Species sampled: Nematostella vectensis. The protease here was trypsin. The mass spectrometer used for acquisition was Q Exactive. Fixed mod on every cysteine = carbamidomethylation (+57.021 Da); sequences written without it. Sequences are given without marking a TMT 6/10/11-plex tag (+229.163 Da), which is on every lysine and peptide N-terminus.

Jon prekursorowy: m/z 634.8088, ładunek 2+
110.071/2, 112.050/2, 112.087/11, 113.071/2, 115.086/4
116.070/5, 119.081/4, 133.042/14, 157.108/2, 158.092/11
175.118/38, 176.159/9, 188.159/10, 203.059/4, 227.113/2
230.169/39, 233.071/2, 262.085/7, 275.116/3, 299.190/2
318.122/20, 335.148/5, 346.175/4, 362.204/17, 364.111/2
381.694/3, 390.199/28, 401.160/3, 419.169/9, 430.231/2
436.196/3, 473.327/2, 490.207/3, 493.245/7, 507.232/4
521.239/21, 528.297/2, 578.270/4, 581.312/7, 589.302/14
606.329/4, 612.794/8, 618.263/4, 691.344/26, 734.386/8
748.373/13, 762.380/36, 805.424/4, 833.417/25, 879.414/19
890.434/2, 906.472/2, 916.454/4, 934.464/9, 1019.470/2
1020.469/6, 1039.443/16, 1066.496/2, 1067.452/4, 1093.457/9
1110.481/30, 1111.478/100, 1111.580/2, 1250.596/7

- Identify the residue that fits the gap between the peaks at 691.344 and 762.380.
  A residue mass of 71.037, that of alanine (A), matches the observed gap of 71.036.

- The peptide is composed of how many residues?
  9 residues in total.

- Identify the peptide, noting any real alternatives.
  CMLGAATCR
Probability: 99%

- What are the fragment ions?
  intact tag 230.17; y1 175.12; b5 762.38; b1 390.20; b4 691.34; b6 833.42; b2 521.24; y2-NH3 318.12; y8 879.41; a1 362.20; imm C(cam) 133.04; y7 748.37; y1-NH3 158.09; imm R-NH3 112.09; b7 934.46; y3-NH3 419.17; a5 734.39; a2 493.25; internal TC 262.09; y2 335.15; a3 606.33; y4 507.23; y5 578.27; b7-H2O 916.45; a6 805.42; y6-NH3 618.26; y3 436.20; y4-NH3 490.21; a7 906.47; y1-H2O 157.11

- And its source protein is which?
  Kazal-like domain-containing protein (NEMVEDRAFT_v1g205537, A7S1Y8), residues 102 to 110.

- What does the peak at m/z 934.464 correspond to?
  Assignment for m/z 934.464: b7, i.e. the first 7 residues (CMLGAAT), charge 1+.

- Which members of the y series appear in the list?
  y1, y2, y3, y4, y5, y7 and y8.

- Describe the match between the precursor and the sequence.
  The calculated m/z comes out at 634.8092, for an error of -0.6 ppm.